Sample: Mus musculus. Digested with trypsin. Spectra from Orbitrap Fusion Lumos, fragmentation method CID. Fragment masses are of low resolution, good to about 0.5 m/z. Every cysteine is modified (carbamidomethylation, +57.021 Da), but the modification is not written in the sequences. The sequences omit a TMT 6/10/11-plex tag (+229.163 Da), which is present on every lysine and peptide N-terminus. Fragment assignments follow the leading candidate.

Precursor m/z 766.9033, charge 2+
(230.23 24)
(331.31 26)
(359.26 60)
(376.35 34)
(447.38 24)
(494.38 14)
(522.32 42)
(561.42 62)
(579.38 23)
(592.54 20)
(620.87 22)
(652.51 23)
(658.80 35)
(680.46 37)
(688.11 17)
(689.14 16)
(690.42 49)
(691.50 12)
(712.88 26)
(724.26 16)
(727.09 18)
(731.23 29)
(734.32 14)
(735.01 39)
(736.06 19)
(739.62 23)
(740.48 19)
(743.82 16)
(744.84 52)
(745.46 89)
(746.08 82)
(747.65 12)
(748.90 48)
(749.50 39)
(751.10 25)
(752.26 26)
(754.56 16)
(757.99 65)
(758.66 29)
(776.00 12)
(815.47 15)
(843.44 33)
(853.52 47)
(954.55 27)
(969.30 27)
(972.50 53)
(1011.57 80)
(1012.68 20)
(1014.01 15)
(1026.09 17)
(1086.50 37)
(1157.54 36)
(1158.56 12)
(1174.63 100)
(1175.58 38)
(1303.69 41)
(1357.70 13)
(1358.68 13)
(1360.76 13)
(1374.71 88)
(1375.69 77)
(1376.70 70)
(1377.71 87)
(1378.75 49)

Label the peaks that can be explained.
y1 +K = 376.35 | y2 +A = 447.38 | y3 +N = 561.42 | y4 +E = 690.42 | y5 +Y = 853.52 | y6 +T = 954.55 | y7 +G = 1011.57 | y8 +Y = 1174.63 | b1 +E = 359.26 | b2 +Y = 522.32 | b3 +G = 579.38 | b4 +T = 680.46 | b5 +Y = 843.44 | b6 +E = 972.50 | b7 +N = 1086.50 | b8 +A = 1157.54 | a1 = 331.31 | a2 = 494.38 | a5 = 815.47 | precursor-H2O²⁺ = 757.99 | y4+i = 691.50 | y7+i = 1012.68 | b8+i = 1158.56 | y8+i = 1175.58

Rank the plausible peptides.
EYGTYENAK
Probability: 99%

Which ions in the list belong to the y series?
y1, y2, y3, y4, y5, y6, y7 and y8.

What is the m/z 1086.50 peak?
The ion at m/z 1086.50 is b7, corresponding to the first 7 residues (EYGTYEN), charge 1+.